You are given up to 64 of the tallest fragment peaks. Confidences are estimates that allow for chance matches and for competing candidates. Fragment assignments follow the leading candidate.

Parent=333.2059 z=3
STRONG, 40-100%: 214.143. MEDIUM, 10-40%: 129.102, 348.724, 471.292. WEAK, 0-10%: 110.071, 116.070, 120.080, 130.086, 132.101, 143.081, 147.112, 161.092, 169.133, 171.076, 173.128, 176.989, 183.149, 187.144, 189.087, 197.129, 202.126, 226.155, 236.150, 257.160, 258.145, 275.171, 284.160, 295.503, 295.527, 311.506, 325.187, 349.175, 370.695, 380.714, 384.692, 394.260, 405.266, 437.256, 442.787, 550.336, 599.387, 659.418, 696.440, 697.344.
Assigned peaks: {"147.112": "y1+", "275.171": "y2+", "471.292": "y4+", "236.150": "y4++", "599.387": "y5+", "696.440": "y6+", "348.724": "y6++", "405.266": "y7++", "189.087": "b2+", "129.102": "y1-H2O+", "130.086": "y1-NH3+", "257.160": "y2-H2O+", "258.145": "y2-NH3+", "171.076": "b2-H2O+", "284.160": "b3-H2O+", "161.092": "a2+", "325.187": "int PVQ", "550.336": "int PKPVQ"}
Candidate: STLPKPVQK (near certain)
Elemental formula: C45H80N12O13
Calculated mass: 996.5968 Da
Share of listed intensity explained: 33%
Cleavages seen: 6 of 8
Organism: Homo sapiens
Stretches of unproven order: S1-T2, P6-V7

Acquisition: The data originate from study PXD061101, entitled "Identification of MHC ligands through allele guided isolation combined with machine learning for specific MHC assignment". Sample source (organism): Homo sapiens. Sample details: strain: LP-1; material: cell line MHC class I immunopeptides; extract: 50% acetonitrile C18 elution. These are peptides measured without any protease digest. Instrument = Q Exactive; fragmentation = HCD.